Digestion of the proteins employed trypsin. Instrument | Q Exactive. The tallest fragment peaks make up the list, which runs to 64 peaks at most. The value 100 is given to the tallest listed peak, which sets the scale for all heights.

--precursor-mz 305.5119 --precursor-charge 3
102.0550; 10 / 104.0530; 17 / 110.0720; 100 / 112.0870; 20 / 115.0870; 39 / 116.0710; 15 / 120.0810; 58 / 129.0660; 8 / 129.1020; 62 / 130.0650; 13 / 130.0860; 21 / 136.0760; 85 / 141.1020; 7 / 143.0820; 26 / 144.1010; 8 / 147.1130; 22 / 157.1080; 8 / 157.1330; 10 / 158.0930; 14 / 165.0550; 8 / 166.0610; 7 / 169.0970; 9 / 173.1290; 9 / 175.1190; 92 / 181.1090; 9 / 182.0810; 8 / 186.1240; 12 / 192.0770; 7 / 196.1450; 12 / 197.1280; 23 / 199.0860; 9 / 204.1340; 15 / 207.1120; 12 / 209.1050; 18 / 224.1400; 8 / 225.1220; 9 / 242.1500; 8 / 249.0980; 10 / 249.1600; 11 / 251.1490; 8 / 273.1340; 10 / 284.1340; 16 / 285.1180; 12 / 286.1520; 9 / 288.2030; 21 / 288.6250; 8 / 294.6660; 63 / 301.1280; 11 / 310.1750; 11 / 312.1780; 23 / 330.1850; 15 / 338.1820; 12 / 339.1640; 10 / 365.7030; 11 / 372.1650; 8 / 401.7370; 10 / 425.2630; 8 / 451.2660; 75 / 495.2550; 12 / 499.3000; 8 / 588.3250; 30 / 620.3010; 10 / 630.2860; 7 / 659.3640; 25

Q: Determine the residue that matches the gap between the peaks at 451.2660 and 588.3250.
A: That is a gap of 137.0590, so it matches histidine (H) (residue mass 137.0589).

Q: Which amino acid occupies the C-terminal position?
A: It is arginine (R).

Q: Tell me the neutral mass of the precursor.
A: 913.514 Da, calculated as (m/z − 1.00728) × 3.

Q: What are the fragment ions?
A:
- y1, 175.12
- y2, 288.20
- y3, 451.27
- y4, 588.33
- y4^2, 294.67
- y1-H2O, 157.11
- y1-NH3, 158.09
- y4-NH3^2, 286.15
- b3-NH3, 310.18
- immonium H, 110.07
- immonium R-NH3, 112.09
- immonium Y, 136.08

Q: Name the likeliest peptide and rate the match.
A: {"KPTHYIR": "98%"}

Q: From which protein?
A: Uncharacterized protein (NCU04860, Q7S385), residues 52 to 58.

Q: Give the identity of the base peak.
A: The peak at m/z 110.0720 is the ion immonium H, which here means the immonium ion of histidine.

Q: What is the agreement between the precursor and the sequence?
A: Calculated m/z: 305.5117; error: +0.5 ppm.

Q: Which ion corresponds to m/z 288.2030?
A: m/z 288.2030 is y2: the last 2 residues (IR), charge 1+.